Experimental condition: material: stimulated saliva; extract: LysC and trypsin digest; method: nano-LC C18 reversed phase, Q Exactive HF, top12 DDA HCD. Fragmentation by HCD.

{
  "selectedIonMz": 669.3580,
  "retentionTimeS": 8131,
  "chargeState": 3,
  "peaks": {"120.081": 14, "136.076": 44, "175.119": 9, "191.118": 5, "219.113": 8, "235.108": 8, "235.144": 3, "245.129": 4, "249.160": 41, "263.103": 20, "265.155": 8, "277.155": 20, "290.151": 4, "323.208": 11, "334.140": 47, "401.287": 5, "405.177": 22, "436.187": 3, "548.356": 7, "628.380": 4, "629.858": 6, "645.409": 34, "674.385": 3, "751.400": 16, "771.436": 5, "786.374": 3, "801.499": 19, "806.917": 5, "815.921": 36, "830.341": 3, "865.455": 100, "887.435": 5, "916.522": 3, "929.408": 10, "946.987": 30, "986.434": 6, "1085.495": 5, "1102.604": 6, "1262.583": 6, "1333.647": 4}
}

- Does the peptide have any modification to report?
  Nope.

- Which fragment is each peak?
  immonium F (120.08), immonium Y (136.08), y1 (175.12), internal PF (245.13), a2 (249.16), b2 (277.16), y5++ (323.21), y3 (401.29), y4 (548.36), y5-NH3 (628.38), y10++ (629.86), y5 (645.41), y12++ (751.40), y7 (801.50), y13-H2O++ (806.92), y13++ (815.92), y14++ (865.46), b7-NH3 (887.44), y8 (916.52), y15++ (946.99), y9 (1102.60), b10 (1262.58)

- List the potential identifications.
  LYVENERWDGVPFILR (0.99)

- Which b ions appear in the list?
  b2 and b10.